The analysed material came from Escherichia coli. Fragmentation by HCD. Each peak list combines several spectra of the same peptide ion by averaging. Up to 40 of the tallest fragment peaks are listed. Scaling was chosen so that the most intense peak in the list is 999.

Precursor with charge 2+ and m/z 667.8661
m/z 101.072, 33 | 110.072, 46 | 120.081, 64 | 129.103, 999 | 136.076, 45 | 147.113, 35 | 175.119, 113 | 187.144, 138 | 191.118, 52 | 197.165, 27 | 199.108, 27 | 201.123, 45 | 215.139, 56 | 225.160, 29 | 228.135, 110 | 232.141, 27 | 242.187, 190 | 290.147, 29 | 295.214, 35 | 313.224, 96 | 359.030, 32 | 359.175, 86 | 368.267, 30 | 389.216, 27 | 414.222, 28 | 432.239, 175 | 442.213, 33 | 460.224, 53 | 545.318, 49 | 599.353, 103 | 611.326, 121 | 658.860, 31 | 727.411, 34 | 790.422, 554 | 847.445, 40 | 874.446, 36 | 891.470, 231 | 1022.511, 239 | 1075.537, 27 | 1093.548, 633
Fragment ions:
m/z 175.119: y1+
m/z 232.141: y2+
m/z 790.422: y7+
m/z 891.470: y8+
m/z 1022.511: y9+
m/z 1093.548: y10+
m/z 611.326: y11++
m/z 242.187: b2+
m/z 313.224: b3+
m/z 545.318: b5+
m/z 874.446: y8-NH3+
m/z 1075.537: y10-H2O+
m/z 225.160: b2-NH3+
m/z 295.214: b3-H2O+
m/z 658.860: p-H2O++
m/z 199.108: int. TP
m/z 136.076: Y immonium
Leading candidate: LKAMTPANYIGR
Confidence: high, 99%
Other contenders: -
Modified residues: none
Theoretical neutral mass: 1333.7176 Da
Explained intensity: 52%
Cleavages seen: 7 of 11
From protein: Adenylosuccinate lyase (purB, P0AB89)
Taxon: Escherichia coli